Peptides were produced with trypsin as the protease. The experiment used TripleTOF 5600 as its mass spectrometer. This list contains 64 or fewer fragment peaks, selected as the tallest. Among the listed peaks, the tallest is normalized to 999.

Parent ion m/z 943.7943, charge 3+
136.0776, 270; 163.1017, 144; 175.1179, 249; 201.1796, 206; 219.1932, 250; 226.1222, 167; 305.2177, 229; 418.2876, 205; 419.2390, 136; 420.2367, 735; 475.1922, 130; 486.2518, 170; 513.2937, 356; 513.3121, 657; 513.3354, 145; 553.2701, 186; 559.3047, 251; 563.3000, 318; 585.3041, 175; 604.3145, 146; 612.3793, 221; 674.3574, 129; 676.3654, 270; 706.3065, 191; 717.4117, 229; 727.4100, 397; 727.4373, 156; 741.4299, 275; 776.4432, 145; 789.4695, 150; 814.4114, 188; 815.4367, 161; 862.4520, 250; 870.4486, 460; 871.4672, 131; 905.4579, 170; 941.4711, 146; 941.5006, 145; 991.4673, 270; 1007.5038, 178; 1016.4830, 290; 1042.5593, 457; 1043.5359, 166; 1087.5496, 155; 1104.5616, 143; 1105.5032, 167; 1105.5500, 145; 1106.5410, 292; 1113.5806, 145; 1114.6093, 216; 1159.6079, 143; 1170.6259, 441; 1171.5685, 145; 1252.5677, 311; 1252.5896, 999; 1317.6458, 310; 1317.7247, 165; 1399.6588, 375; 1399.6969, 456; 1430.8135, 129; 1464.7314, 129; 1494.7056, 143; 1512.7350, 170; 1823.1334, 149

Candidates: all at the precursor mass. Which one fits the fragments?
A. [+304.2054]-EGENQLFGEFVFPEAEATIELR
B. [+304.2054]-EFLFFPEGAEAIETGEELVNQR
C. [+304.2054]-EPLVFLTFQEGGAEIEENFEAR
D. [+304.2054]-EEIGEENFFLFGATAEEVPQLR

(D)
Per candidate, the matched b and y ions number 2 for A, 1 for B, 1 for C and 14 for D.

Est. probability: 99%
Ions assigned:
y1	175.1179
y4	513.3121
b2	563.3000
y5	612.3793
y6	741.4299
b5	862.4520
y8	941.5006
y9	1042.5593
b7	1105.5500
y10	1113.5806
y11	1170.6259
b8	1252.5896
b9	1399.6588
b10	1512.7350